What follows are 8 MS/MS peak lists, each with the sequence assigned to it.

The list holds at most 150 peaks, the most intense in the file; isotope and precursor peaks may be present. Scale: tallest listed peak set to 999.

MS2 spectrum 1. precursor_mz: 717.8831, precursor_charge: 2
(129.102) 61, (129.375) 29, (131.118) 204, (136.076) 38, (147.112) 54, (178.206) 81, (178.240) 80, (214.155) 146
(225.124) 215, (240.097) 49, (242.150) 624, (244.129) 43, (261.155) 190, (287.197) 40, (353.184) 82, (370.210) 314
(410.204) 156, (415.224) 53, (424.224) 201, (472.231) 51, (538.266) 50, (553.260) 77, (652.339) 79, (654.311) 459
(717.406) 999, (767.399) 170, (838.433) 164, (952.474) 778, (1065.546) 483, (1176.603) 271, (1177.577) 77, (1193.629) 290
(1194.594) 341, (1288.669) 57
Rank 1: IQQINALTEYNK - 0.99
Protein match: Dentin sialophosphoprotein (LOC113497177, A0A7E5VVM6) | Residues: 772-783 | Measured neutral mass: 1433.752 Da
Explained peaks:
y1-H2O	129.102
Imm-Y	136.076
y1	147.112
a2	214.155
b2-NH3	225.124
b2	242.150
y2-NH3	244.129
y2	261.155
b3-NH3	353.184
b3	370.210
y3	424.224
y4	553.260
y11-H2O^2	652.339
y5	654.311
y6	767.399
y7	838.433
y8	952.474
y9	1065.546
y10-NH3	1176.603
y10	1193.629
b11	1288.669

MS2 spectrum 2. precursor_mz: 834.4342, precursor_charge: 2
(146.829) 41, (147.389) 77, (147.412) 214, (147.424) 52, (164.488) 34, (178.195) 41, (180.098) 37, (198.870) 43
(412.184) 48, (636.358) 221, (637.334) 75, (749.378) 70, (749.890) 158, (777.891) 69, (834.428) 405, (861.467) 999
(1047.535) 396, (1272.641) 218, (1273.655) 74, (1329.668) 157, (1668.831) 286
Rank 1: IGPAGPQGEPGAPGIHGR - 0.90
Protein match: Collagen alpha-1(IV) chain (LOC113501210, A0A7E5WBL6) | Residues: 193-210 | Measured neutral mass: 1666.854 Da
Explained peaks:
internal PQGE	412.184
y6	636.358
y16^2	749.378
y17^2	777.891
p^2	834.428
y9	861.467
y11	1047.535
y13	1272.641
y13+i	1273.655
y14	1329.668

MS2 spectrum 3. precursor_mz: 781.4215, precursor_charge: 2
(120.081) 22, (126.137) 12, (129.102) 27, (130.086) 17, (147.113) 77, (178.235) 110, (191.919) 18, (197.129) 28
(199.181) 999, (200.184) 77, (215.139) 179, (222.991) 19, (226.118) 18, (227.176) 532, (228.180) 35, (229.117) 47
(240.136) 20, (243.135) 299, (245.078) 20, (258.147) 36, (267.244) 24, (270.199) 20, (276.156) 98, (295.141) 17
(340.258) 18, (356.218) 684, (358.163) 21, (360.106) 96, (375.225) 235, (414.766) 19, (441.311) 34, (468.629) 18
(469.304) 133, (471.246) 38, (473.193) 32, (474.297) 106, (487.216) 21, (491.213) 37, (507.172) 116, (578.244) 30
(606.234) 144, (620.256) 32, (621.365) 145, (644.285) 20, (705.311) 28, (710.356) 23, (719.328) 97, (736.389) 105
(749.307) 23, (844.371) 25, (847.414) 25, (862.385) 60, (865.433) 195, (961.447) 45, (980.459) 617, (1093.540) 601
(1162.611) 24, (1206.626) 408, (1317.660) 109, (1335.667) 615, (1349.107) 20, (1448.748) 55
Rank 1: IIELLDEDFVVEK - 0.99
Protein match: Uncharacterized protein LOC113503217 isoform X1 (LOC113503217, A0A7E5WJJ8) | Residues: 885-897 | Measured neutral mass: 1560.828 Da
Explained peaks:
Imm-F	120.081
y1-H2O	129.102
y1-NH3	130.086
y1	147.113
a2	199.181
a2+i	200.184
internal IE-CO	215.139
b2	227.176
b2+i	228.180
internal LD	229.117
internal IE	243.135
internal DE	245.078
y2-H2O	258.147
y2	276.156
b3	356.218
internal LDE	358.163
internal DED	360.106
y3	375.225
a4	441.311
b4	469.304
internal ELLD	471.246
y4	474.297
internal EDFV	491.213
internal DEDF	507.172
y5	621.365
y6	736.389
y7-H2O	847.414
y7	865.433
y8	980.459
y9	1093.540
y10	1206.626
y11-H2O	1317.660
y11	1335.667
y12	1448.748

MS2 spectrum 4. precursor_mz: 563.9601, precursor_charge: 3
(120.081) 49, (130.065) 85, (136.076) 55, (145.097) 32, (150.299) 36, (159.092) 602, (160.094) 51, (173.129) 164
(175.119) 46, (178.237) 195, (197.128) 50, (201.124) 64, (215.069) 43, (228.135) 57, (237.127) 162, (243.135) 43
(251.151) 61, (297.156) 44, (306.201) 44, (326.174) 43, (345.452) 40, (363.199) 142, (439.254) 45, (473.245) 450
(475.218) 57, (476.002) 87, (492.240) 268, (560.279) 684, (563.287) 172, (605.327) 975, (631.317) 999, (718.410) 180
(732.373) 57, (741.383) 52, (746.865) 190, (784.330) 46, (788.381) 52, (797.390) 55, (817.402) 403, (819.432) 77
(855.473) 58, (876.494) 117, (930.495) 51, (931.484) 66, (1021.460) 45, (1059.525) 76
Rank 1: INSLEEANTILETSR - 0.90
Protein match: Protein lava lamp-like (LOC113508037, A0A7E5X0V2) | Residues: 291-305 | Measured neutral mass: 1688.858 Da
Explained peaks:
y1	175.119
b2	228.135
b3-H2O	297.156
y3	363.199
y4-NH3	475.218
y4	492.240
y5	605.327
y6	718.410

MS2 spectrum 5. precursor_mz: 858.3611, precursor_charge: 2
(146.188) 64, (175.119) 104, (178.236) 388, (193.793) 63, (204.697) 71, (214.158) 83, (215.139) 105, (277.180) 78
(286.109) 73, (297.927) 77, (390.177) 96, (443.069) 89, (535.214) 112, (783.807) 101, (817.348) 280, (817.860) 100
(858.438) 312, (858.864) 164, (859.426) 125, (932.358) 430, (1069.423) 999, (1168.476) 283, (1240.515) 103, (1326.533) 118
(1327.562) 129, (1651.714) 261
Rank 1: EIM[Oxidation]SAVHDC[Carbamidomethyl]GYFDR - 0.90
Protein match: Caprin homolog (LOC113508429, A0A7E5X247) | Residues: 208-221 | Measured neutral mass: 1714.708 Da
Explained peaks:
y1	175.119
a2	215.139
b3	390.177
y8^2	535.214
y7	932.358
y8	1069.423
y9	1168.476
y11	1326.533

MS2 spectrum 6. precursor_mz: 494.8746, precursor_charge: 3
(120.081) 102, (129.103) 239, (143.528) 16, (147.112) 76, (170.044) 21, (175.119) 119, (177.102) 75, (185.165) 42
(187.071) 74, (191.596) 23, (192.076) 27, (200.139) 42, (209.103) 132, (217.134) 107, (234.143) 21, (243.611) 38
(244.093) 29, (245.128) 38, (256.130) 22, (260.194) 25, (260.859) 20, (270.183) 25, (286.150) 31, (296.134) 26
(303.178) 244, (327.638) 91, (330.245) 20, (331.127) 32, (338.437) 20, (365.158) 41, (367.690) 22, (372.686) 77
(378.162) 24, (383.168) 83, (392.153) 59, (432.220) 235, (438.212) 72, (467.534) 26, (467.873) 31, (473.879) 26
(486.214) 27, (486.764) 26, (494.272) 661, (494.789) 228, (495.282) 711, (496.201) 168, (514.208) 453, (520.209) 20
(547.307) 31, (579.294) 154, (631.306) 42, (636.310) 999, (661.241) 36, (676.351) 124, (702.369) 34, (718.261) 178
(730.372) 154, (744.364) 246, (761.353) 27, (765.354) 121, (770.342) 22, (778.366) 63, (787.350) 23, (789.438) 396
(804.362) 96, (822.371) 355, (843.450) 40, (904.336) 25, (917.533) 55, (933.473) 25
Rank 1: AHSSMM[Oxidation]GEGFEQR - 0.90; else AHSSM[Oxidation]MGEGFEQR - 0.10
Measured neutral mass: 1481.602 Da
Explained peaks for the first candidate:
Imm-F	120.081
y1	175.119
internal GE	187.071
b2	209.103
internal GEG	244.093
y2-NH3	286.150
b3	296.134
y2	303.178
b6^2	331.127
b4-H2O	365.158
b4	383.168
y3	432.220
a5	486.214
b5	514.208
y4	579.294
y5	636.310
b6	661.241
b7	718.261
y6	765.354
y7-H2O	804.362
y7	822.371
b9	904.336

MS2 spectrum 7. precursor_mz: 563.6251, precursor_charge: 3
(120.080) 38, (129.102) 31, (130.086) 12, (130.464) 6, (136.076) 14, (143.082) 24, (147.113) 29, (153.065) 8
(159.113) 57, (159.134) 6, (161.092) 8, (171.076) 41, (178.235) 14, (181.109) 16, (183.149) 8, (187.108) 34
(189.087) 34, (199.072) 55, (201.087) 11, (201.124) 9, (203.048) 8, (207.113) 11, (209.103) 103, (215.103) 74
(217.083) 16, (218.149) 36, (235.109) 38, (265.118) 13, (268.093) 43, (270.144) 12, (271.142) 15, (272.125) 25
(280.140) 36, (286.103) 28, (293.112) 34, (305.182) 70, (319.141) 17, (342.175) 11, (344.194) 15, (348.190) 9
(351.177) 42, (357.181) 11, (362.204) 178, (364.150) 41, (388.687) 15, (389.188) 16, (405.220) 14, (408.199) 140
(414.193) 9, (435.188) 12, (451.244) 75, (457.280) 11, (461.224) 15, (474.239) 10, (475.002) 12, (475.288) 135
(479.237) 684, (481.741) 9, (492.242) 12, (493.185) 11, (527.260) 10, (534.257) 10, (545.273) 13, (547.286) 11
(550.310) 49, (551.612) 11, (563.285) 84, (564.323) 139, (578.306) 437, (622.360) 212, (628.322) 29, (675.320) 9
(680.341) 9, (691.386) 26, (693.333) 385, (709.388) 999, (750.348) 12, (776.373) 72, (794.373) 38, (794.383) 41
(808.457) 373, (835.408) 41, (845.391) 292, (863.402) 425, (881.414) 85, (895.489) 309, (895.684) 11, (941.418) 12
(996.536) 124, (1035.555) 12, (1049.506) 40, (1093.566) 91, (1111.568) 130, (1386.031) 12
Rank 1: HAAAGAVDTSVSFLGSAK - 0.99
Protein match: Perilipin-4-like isoform X1 (LOC113502218, A0A7E5WFK9) | Residues: 884-901 | Measured neutral mass: 1687.853 Da
Explained peaks:
Imm-F	120.080
y1-H2O	129.102
y1-NH3	130.086
internal AA	143.082
y1	147.113
internal SV-CO	159.113
internal TS-CO	161.092
internal TS-H2O	171.076
a2	181.109
internal SV	187.108
internal TS	189.087
internal DT-H2O	199.072
y2-NH3	201.124
internal SF-CO	207.113
b2	209.103
internal VD	215.103
internal DT	217.083
y2	218.149
internal SF	235.109
internal AAAG	271.142
b3	280.140
y3	305.182
y4-H2O	344.194
internal SFL	348.190
b4	351.177
y4	362.204
b9-H2O^2	388.687
b5	408.199
a6	451.244
y5-H2O	457.280
b6-H2O	461.224
y5	475.288
b6	479.237
b11-H2O^2	481.741
b12^2	534.257
a7	550.310
b7	578.306
y6	622.360
b8-H2O	675.320
b8	693.333
y7	709.388
b9-H2O	776.373
b9	794.383
y8	808.457
b10-H2O	863.402
b10	881.414
y9	895.489
y10	996.536
b12-H2O	1049.506
y11	1111.568

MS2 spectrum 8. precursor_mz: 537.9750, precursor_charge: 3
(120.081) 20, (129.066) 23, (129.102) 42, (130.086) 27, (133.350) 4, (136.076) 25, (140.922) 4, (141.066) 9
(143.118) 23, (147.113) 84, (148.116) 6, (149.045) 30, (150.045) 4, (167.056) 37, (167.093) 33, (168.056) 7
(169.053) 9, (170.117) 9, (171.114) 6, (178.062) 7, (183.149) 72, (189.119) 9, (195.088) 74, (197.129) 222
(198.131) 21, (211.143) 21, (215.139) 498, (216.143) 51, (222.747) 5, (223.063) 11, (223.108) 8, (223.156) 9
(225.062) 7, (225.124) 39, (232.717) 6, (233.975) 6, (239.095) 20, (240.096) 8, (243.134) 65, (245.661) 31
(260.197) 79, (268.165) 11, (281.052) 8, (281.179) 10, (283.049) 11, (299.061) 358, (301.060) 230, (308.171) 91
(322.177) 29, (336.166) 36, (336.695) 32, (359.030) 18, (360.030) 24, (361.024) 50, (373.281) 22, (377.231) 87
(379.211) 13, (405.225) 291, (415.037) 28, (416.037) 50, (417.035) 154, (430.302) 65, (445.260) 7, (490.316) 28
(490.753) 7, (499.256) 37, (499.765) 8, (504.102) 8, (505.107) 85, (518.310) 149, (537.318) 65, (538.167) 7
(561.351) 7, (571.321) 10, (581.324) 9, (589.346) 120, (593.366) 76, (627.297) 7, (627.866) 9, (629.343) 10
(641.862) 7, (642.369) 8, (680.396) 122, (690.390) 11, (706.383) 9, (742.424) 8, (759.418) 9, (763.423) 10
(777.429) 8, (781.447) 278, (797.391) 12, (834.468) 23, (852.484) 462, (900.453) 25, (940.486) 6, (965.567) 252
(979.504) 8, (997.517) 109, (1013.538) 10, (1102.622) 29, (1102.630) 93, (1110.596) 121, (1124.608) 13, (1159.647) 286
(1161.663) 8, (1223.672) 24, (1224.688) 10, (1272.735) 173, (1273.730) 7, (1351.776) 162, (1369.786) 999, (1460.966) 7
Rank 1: ELPLGHIATSYGLLK - 0.99
Measured neutral mass: 1610.903 Da
Explained peaks:
y1-H2O	129.102
y1-NH3	130.086
Imm-Y	136.076
internal LG-CO	143.118
y1	147.113
y1+i	148.116
internal GH-CO	167.093
internal LG	171.114
internal LP-CO	183.149
internal GH	195.088
internal LP	211.143
a2	215.139
a2+i	216.143
b2-H2O	225.124
b2	243.134
y2	260.197
internal PLG	268.165
internal LGH	308.171
b3-H2O	322.177
y3	373.281
internal GHIA	379.211
internal PLGH	405.225
y4	430.302
internal PLGHI	518.310
y11-H2O^2	571.321
internal PLGHIA	589.346
y5	593.366
y12-H2O^2	627.866
b6-H2O	629.343
y6	680.396
b7-H2O	742.424
y7	781.447
y8-H2O	834.468
y8	852.484
y9	965.567
y10	1102.622
y11	1159.647
y12	1272.735
y12+i	1273.730
y13-H2O	1351.776
y13	1369.786

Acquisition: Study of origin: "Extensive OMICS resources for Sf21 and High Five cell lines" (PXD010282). Organisms in this study: Spodoptera frugiperda and Trichoplusia ni. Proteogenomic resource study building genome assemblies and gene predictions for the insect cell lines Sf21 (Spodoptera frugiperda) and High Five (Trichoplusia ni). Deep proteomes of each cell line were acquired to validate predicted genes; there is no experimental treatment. Proteins were subjected to digestion with trypsin. Processing: isotope clusters collapsed and converted to charge 1; other peaks left as measured.